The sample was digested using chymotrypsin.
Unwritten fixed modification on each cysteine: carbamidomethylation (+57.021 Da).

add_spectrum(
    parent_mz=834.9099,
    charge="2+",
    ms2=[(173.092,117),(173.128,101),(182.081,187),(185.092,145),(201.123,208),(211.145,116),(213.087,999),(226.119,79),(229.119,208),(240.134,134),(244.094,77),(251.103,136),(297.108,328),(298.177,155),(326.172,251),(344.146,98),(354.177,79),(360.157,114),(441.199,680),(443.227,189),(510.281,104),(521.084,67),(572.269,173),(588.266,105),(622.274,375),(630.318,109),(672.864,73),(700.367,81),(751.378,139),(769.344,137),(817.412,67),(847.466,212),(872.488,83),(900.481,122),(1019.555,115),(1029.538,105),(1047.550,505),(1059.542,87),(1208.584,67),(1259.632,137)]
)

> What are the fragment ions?
y1+ (182.081) | y2+ (297.108) | y5+ (622.274) | y6+ (769.344) | b4+ (443.227) | b5+ (572.269) | b6+ (700.367) | b8+ (900.481) | b9+ (1047.550) | b11+ (1259.632) | b11++ (630.318) | y10-H2O+ (1208.584) | b9-H2O+ (1029.538) | a2+ (173.092) | a8+ (872.488) | a9+ (1019.555) | internal-PDI (326.172) | internal-DID (344.146) | internal-FPD (360.157) | internal-PDID (441.199)

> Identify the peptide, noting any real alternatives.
{"AEKNEKSLFPDIDY": 0.99}

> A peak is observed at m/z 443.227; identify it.
The signal at m/z 443.227 corresponds to b4+, namely the first 4 residues (AEKN), charge 1+.

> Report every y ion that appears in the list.
y1, y2, y5 and y6.

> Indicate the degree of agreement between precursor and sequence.
m/z (calc) = 834.9094; error = +0.6 ppm.

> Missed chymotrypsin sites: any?
1 found, after L8.